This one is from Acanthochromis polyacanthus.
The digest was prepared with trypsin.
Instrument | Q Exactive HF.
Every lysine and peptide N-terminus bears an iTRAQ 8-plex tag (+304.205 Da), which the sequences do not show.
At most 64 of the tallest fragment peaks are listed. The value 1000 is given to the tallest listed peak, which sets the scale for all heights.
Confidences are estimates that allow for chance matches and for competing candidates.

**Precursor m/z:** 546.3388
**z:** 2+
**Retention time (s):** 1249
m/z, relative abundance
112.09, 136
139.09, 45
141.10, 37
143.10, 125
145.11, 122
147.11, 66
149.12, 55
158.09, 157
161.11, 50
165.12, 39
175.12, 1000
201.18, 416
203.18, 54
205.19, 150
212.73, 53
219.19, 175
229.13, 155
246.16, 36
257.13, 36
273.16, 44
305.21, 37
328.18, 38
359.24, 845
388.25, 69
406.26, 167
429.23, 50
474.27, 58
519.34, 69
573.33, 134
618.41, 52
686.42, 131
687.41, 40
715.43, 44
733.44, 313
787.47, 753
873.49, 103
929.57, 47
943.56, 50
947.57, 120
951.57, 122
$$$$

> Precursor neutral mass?
Mass (neutral) 1090.663 Da, computed as (m/z − 1.00728) × 2.

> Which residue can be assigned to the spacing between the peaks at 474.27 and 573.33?
Gap of 99.06 observed, consistent with residue mass 99.07 for valine (V).

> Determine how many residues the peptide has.
The peptide has 7 residues.

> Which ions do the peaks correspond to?
y1+ +R 175.12; y2+ +A 246.16; y3+ +I 359.24; y4+ +D 474.27; y5+ +V 573.33; y6+ +L 686.42; b1+ +T 406.26; b2+ +L 519.34; b3+ +V 618.41; b4+ +D 733.44; y1-NH3+ 158.09; y2-NH3+ 229.13; b4-H2O+ 715.43; internal LVD 328.18; imm R-NH3 112.09; tag ion 305.21

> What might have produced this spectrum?
TLVDIAR (99%)

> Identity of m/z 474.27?
The signal at m/z 474.27 corresponds to y4+, namely the last 4 residues (DIAR), charge 1+.